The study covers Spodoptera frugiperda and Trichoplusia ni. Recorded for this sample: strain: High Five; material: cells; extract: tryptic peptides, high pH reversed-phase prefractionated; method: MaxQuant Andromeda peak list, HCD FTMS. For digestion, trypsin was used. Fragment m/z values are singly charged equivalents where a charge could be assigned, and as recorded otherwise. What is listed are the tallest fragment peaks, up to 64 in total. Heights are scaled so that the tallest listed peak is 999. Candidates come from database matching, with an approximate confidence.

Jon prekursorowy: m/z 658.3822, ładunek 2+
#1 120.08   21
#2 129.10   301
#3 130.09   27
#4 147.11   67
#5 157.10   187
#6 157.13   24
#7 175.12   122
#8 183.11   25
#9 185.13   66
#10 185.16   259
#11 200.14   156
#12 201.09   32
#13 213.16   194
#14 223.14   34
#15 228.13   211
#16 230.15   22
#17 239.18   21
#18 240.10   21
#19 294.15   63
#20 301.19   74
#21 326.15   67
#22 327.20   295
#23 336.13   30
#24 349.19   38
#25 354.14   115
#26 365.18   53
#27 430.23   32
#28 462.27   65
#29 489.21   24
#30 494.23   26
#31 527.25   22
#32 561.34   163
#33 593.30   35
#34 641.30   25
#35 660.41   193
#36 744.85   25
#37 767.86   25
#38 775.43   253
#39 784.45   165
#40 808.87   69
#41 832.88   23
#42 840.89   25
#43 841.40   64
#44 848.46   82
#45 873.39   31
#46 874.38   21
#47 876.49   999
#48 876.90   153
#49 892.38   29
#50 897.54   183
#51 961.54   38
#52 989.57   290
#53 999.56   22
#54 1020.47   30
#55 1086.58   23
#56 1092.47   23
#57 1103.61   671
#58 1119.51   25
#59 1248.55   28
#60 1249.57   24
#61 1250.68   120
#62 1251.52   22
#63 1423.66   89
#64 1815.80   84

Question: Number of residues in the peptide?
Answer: A total of 12 residues.

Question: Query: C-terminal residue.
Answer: Arginine, R.

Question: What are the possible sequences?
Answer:
1. VLNITDVVISSR - 0.99

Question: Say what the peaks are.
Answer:
175.12: y1
349.19: y3
462.27: y4
561.34: y5
660.41: y6
775.43: y7
876.49: y8
989.57: y9
1103.61: y10
213.16: b2
327.20: b3
430.23: y8-NH3^2
1086.58: y10-NH3
185.16: a2
200.14: int LN-CO
228.13: int LN

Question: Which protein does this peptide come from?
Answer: Nipped-B protein (LOC118267316, A0A9R0E5C2, Spodoptera frugiperda), residues 1247 to 1258; it is shared, with other genes numbering 2.

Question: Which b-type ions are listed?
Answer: b2 and b3.